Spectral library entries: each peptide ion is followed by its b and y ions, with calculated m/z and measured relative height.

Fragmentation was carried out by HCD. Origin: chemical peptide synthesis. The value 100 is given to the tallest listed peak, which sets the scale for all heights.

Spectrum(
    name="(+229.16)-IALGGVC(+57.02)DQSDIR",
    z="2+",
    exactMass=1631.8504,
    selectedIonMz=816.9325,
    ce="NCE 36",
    mzs=[175.119, 288.203, 343.254, 403.230, 414.291, 490.262, 527.375, 584.397, 618.321, 641.418, 733.348, 740.487, 893.378, 900.517, 992.447, 1015.544, 1049.468, 1106.490, 1143.603, 1219.574, 1230.635, 1290.611, 1345.662],
    intensities=[22, 100, 30, 2, 32, 2, 16, 8, 30, 16, 2, 13, 3, 5, 1, 15, 4, 14, 2, 9, 1, 19, 13],
    assignment=["y1", "y2", "b1", "y3", "b2", "y4", "b3", "b4", "y5", "b5", "y6", "b6", "y7", "b7", "y8", "b8", "y9", "y10", "b9", "y11", "b10", "y12", "b11"]
)

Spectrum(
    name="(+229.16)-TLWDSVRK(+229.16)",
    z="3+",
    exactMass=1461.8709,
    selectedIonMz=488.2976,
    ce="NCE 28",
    mzs=[316.226, 331.218, 359.742, 376.276, 417.256, 444.302, 510.295, 544.309, 566.837, 630.381, 745.408, 832.440],
    intensities=[1, 2, 100, 4, 1, 4, 1, 3, 3, 2, 23, 1],
    assignment=["y3^2", "b1", "y4^2", "y1", "y5^2", "b2", "y6^2", "b7^2", "y7^2", "b3", "b4", "b5"]
)

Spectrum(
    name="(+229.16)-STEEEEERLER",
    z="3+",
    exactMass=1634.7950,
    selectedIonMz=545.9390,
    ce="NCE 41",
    mzs=[175.119, 287.177, 304.162, 317.202, 351.698, 416.220, 417.246, 418.250, 480.741, 545.262, 547.292, 573.347, 609.784, 610.286, 660.307, 666.828, 676.335, 702.389, 731.349, 805.378, 831.432, 934.420, 1063.463],
    intensities=[100, 33, 21, 19, 70, 24, 38, 41, 24, 19, 65, 3, 5, 17, 9, 3, 47, 2, 18, 26, 1, 12, 4],
    assignment=["y1", "y4^2", "y2", "b1", "y5^2", "y6^2", "y3", "b2", "y7^2", "y8^2", "b3", "y4", "y9^2", "b8^2", "y10^2", "b9^2", "b4", "y5", "b10^2", "b5", "y6", "b6", "b7"]
)

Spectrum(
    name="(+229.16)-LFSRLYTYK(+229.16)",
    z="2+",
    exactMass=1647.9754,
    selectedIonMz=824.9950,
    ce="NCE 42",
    mzs=[343.254, 376.276, 490.323, 539.339, 577.355, 580.337, 640.387, 733.456, 803.450, 916.534, 1273.714],
    intensities=[100, 99, 49, 37, 21, 6, 32, 24, 23, 15, 9],
    assignment=["b1", "y1", "b2", "y2", "b3", "y7^2", "y3", "b4", "y4", "y5", "b8"]
)

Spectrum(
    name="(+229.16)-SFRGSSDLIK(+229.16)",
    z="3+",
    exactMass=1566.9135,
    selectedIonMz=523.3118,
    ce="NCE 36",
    mzs=[245.184, 310.690, 317.202, 339.200, 376.276, 382.716, 426.232, 464.271, 483.746, 489.360, 540.288, 596.830, 602.444, 626.367, 717.471, 804.503, 891.535, 948.556, 966.484, 1079.568, 1192.652],
    intensities=[1, 8, 2, 2, 46, 1, 3, 4, 100, 31, 11, 8, 43, 2, 6, 3, 2, 5, 10, 5, 4],
    assignment=["y2^2", "b3^2", "b1", "b4^2", "y1", "b5^2", "b6^2", "b2", "b7^2", "y2", "b8^2", "b9^2", "y3", "y9^2", "y4", "y5", "y6", "y7", "b7", "b8", "b9"]
)